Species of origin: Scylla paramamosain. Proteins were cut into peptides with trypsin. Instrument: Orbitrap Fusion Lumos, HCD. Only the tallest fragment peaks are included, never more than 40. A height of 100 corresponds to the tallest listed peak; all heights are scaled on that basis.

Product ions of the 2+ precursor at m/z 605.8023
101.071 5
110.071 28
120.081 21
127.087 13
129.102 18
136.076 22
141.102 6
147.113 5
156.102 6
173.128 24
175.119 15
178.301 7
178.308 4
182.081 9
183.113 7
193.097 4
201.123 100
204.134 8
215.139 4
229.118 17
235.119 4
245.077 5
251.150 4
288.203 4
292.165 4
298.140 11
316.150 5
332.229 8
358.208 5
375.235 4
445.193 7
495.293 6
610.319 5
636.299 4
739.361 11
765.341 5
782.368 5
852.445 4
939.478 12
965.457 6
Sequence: unidentified
Neutral mass: 1209.590 Da